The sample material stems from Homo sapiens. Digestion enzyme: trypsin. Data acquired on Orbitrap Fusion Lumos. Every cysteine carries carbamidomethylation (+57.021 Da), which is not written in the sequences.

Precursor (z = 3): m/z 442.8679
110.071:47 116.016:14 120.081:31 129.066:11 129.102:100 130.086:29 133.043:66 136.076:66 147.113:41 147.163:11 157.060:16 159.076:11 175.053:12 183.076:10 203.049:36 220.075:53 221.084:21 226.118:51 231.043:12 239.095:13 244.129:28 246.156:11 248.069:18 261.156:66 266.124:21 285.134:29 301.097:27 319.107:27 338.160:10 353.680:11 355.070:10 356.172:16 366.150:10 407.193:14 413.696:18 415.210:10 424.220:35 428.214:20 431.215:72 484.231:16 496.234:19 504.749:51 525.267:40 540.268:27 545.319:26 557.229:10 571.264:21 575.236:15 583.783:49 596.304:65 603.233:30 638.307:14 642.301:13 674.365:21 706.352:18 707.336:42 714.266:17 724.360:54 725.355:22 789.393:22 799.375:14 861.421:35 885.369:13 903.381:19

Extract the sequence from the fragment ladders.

Precursor neutral mass is 1325.582 Da (m/z 442.8679, charge state 3+).

y ions read from the C-terminal end; the starting point is water plus a proton (19.018):
y1 147.113: +128.095 = K
y2 261.156: +114.043 = N
y3 424.220: +163.064 = Y
y4 525.267: +101.047 = T
y5 596.304: +71.037 = A
y6 724.360: +128.056 = Q
y7 861.421: +137.061 = H
MH+ exceeds the last y ion by 465.17, corresponding to a stretch that the mass alone does not identify

b series, N-terminal end first, starting from the mass of a proton (1.007):
b2 248.069: +247.062 = a gap consistent with C(+57.02) + S
b3 319.107: +71.038 = A
b5 603.233: +284.126 = a gap consistent with F + H
b 903.381: +300.148 = a stretch that the mass alone does not identify
MH+ minus water minus the last b ion: 405.20 = a stretch that the mass alone does not identify

b 319.107 plus y 861.421 differs from the neutral mass plus two protons by 147.07 = F

Partial sequence: {247.062}AFHQATYNK.

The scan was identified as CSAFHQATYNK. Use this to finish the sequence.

- C[Carbamidomethyl]S: calculated 247.063, observed 247.062
The peptide's calculated mass is 1325.582 Da.

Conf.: 99%
Explained peaks: 147.113 y1, 261.156 y2, 424.220 y3, 525.267 y4, 596.304 y5, 724.360 y6, 861.421 y7, 431.215 y7++, 504.749 y8++, 540.268 y9++, 583.783 y10++, 248.069 b2, 319.107 b3, 603.233 b5, 366.150 b6++, 903.381 b8, 129.102 y1-H2O, 130.086 y1-NH3, 244.129 y2-NH3, 407.193 y3-NH3, 706.352 y6-H2O, 707.336 y6-NH3, 353.680 y6-H2O++, 496.234 y8-NH3++, 301.097 b3-H2O, 714.266 b6-NH3, 885.369 b8-H2O, 133.043 a1, 220.075 a2, 575.236 a5, 159.076 internal SA, 266.124 internal HQ, 285.134 internal FH, 356.172 internal AFH, 484.231 internal AFHQ, 110.071 imm. H, 120.081 imm. F, 136.076 imm. Y